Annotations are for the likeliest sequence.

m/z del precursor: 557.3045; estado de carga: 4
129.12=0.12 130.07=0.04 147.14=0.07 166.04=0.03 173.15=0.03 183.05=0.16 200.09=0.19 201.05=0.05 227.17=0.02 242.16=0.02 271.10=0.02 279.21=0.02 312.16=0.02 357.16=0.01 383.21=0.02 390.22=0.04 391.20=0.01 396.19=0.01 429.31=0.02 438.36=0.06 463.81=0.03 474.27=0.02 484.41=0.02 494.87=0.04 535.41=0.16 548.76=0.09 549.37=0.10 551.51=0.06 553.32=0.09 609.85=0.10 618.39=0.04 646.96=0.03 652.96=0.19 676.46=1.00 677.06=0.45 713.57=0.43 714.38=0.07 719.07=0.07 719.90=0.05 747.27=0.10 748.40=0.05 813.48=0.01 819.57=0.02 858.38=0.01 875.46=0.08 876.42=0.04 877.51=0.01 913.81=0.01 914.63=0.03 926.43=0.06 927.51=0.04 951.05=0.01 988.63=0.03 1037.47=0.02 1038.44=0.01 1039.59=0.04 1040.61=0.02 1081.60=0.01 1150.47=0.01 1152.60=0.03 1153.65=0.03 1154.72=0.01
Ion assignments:
147.14,y1 +K
390.22,y3 +NE
618.39,y5 +VE
747.27,y6 +E
875.46,y7 +K
438.36,y7^2
988.63,y8 +L
494.87,y8^2
551.51,y9^2 +I
609.85,y15^3
652.96,y16^3 +E
200.09,b2 +AQ
271.10,b3 +A
676.46,b12^2
129.12,y1-H2O
183.05,b2-NH3
748.40,y6+i
876.42,y7+i
Proposed peptide: AQAEVDRLLEILKEVENEK (0.99)
Modifications: none
Mass error: -0.6 ppm
Explained intensity: 51%
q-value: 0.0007
From protein: ERC protein 2 (Erc2, Q6PH08)

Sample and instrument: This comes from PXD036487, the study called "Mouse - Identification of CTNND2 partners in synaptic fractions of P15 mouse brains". Species sampled: Mus musculus. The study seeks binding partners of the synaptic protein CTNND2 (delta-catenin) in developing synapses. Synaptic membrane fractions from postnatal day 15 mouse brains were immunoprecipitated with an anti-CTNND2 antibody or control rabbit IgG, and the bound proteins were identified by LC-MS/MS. Recorded for this sample: strain: Swiss; material: brain synaptic membrane fraction; time: postnatal day 15. Peptides were generated by digestion with trypsin. MS/MS on Orbitrap Fusion, fragmentation by HCD. The fragment scans are low resolution (about ±0.5 m/z).